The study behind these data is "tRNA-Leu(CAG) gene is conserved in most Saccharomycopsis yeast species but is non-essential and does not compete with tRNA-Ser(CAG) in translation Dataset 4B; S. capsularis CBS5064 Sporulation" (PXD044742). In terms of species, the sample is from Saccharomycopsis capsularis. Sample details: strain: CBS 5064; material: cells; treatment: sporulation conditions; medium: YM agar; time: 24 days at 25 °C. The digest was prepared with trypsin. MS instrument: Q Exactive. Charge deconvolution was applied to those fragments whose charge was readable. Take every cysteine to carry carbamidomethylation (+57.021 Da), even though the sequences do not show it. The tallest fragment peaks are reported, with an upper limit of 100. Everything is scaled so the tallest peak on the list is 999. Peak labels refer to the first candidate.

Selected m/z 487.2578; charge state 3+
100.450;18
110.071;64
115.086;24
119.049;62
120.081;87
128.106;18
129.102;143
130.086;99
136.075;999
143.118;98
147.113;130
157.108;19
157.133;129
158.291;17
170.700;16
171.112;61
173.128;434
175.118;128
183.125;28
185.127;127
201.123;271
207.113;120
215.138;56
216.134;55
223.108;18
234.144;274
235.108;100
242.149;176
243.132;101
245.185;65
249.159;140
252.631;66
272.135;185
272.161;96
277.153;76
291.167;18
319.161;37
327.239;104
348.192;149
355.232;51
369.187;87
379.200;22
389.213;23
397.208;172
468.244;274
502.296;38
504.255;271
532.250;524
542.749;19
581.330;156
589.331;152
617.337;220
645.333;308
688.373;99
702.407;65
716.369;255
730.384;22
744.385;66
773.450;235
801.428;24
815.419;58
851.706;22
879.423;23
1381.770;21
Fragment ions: 147.113 [y(1) +K]; 234.144 [y(2) +S]; 397.208 [y(3) +Y]; 468.244 [y(4) +A]; 581.330 [y(5) +I]; 291.167 [y(5)²⁺]; 744.385 [y(6) +Y]; 815.419 [y(7) +A]; 272.135 [b(2) +RD]; 369.187 [b(3) +P]; 532.250 [b(4) +Y]; 645.333 [b(5) +L]; 716.369 [b(6) +A]; 879.423 [b(7) +Y]; 129.102 [y(1)-H2O]; 130.086 [y(1)-NH3]; 216.134 [y(2)-H2O]; 379.200 [y(3)-H2O]; 504.255 [a(4)]; 617.337 [a(5)]; 688.373 [a(6)]; 730.384 [precursor²⁺]; 157.133 [internal-LA-CO]; 185.127 [internal-LA]; 207.113 [internal-AY-CO]; 235.108 [internal-AY]; 249.159 [internal-YL-CO]; 277.153 [internal-YL]; 348.192 [internal-YLA]; 136.075 [immonium Y]
Candidate: RDPYLAYIAYSK (almost certain, 99%)
Mods: none
Calculated mass: 1458.7507 Da
Matched intensity: 66%
Residues the ladder does not order: R1-D2